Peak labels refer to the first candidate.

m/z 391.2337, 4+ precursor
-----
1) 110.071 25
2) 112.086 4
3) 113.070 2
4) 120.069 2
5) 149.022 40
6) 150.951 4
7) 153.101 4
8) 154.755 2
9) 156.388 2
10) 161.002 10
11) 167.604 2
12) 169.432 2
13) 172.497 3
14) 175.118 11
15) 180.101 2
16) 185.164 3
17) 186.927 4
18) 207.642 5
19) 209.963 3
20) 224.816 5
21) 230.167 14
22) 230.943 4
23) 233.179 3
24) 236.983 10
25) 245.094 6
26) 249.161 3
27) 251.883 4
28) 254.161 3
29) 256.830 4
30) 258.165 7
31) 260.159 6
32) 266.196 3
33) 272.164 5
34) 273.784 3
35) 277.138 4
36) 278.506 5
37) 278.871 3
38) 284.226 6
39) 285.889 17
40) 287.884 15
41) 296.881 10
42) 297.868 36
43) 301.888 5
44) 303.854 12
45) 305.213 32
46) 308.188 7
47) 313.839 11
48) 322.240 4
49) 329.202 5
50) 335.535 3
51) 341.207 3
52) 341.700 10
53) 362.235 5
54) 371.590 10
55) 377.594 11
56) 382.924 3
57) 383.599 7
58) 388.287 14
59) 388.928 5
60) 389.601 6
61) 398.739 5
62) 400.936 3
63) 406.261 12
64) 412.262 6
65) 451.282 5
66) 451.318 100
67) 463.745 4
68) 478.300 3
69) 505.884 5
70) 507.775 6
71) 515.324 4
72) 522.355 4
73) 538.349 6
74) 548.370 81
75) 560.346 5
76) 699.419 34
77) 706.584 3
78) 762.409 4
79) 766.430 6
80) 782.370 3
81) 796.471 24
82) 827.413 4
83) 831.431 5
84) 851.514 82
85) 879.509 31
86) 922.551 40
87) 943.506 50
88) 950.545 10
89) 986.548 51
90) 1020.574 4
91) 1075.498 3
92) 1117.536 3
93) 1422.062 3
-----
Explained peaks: y1 at 451.318, y2 at 548.370, b5 at 943.506, b3 at 699.419, tag ion at 305.213, b5-CH4SO at 879.509, H immonium at 110.071, b4 at 796.471, b1 at 406.261, b3-NH3 2+ at 341.700, b6-CH4SO at 950.545, b6 2+ at 507.775, b4 2+ at 398.739, b2 2+ at 272.164, b5-NH3 2+ at 463.745, a2 at 515.324, R-NH3 immonium at 112.086, b3-H2O 2+ at 341.207
Putative peptide: (+304.21)-THRPM(+15.99)APK(+304.21)
Confidence: 0.99
Also possible: -
Monoisotopic mass: 1560.9056 Da; Precursor mass error: +0.1 ppm; Backbone bonds with an ion: 7 of 7; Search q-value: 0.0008; Source protein: CUE domain-containing protein 2 (Cuedc2, Q9CXX9); Position in protein: 228-235; Measured neutral mass: 1560.906 Da; Order not shown by the fragments: none

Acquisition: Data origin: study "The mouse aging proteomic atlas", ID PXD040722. Sample source (organism): Mus musculus. Cleaved with trypsin. The instrument was Orbitrap Fusion Lumos.